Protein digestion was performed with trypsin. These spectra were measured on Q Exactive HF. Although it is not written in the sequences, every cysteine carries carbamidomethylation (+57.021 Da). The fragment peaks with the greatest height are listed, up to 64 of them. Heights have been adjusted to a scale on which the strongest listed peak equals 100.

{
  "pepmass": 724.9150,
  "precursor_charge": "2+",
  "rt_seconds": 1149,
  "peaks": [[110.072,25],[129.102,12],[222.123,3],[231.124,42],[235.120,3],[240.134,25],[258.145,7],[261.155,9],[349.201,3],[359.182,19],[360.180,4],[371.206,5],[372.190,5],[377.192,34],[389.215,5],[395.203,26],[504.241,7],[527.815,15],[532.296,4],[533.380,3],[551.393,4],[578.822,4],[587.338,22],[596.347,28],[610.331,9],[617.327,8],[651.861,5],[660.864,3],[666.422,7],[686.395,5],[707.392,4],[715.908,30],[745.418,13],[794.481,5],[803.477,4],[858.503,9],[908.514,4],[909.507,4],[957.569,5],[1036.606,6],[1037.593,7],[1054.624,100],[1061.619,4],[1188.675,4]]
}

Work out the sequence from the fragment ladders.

With m/z 724.9150 and charge 2+, the precursor has a neutral mass of 1447.815 Da.

y-ion ladder, read starting at the C-terminus, from H2O plus a proton (19.018):
y2 261.155: +242.137 = maybe E + L/I, or K + N; order not shown
y3 389.215: +128.060 = Q
y4 504.241: +115.026 = D
y5 617.327: +113.086 = L/I
y6 745.418: +128.091 = K
y7 858.503: +113.085 = L/I
y8 957.569: +99.066 = V
y9 1054.624: +97.055 = P
The whole peptide (MH+) lies 394.20 above the last y ion, matching a stretch that the mass alone does not identify

Stepping through the b ions from the N-terminus, beginning from a proton (1.007):
b2 258.145: +257.138 = maybe E + K, or R + T; order not shown
b3 395.203: +137.058 = H
b? 1188.675: +793.472 = a stretch that the mass alone does not identify
From: last b ion; to: whole peptide (MH+ - H2O); difference: 242.14 = maybe E + L/I, or K + N; order not shown

Sequence with mass gaps: [257.138 Da]HPVLKLDQ[242.137 Da]. Each L may be isoleucine.

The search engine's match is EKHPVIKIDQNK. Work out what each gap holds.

257.138: EK, 257.138 by calculation
242.137: NK, 242.138 by calculation
Calculated mass 1447.815 Da; observed 1447.815 Da.

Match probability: 0.99
Peak identities: 261.155 = y2 +NK | 389.215 = y3 +Q | 504.241 = y4 +D | 617.327 = y5 +I | 745.418 = y6 +K | 858.503 = y7 +I | 957.569 = y8 +V | 1054.624 = y9 +P | 527.815 = y9^2 | 596.347 = y10^2 +H | 258.145 = b2 +EK | 395.203 = b3 +H | 1188.675 = b10 | 651.861 = b11^2 +N | 129.102 = y1-H2O | 371.206 = y3-H2O | 372.190 = y3-NH3 | 1036.606 = y9-H2O | 1037.593 = y9-NH3 | 587.338 = y10-H2O^2 | 240.134 = b2-H2O | 377.192 = b3-H2O | 686.395 = b6-H2O | 715.908 = precursor-H2O^2 | 235.120 = int(HP) | 551.393 = int(PVIKI) | 666.422 = int(PVIKID) | 110.072 = imm H